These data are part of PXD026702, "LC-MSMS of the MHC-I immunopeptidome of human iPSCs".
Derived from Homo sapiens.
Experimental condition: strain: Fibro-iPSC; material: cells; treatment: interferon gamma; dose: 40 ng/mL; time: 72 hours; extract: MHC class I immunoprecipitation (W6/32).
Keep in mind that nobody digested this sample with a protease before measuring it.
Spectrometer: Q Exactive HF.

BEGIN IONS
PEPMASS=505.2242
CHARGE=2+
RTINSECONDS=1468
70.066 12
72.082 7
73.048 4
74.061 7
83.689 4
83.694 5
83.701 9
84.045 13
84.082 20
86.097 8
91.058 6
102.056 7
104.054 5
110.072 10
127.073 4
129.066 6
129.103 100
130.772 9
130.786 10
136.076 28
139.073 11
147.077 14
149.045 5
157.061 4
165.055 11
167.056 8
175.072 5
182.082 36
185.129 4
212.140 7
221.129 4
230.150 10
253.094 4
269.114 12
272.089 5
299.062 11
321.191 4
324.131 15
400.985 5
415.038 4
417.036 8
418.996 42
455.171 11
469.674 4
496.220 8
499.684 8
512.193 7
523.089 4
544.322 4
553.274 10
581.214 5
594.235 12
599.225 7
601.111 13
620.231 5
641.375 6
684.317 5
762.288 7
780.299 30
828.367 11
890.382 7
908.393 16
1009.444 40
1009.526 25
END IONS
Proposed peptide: TKADHMGSY
Probability: 99%
Monoisotopic mass: 1008.4335 Da
Precursor mass error: +0.4 ppm
Bonds covered: 7 of 8
Residues whose order the peaks leave open: A3-D4
What each peak is: {"a1": 74.06, "imm. K-NH3": 84.08, "imm. M": 104.05, "imm. H": 110.07, "imm. Y": 136.08, "y1": 182.08, "b2-H2O": 212.14, "b2": 230.15, "y2": 269.11, "internal-ADH": 324.13, "internal-ADHM": 455.17, "precursor-H2O^2": 496.22, "b5": 553.27, "y5": 594.24, "b6": 684.32, "y7-H2O": 762.29, "y7": 780.30, "b8": 828.37, "y8-H2O": 890.38, "y8": 908.39, "precursor": 1009.44}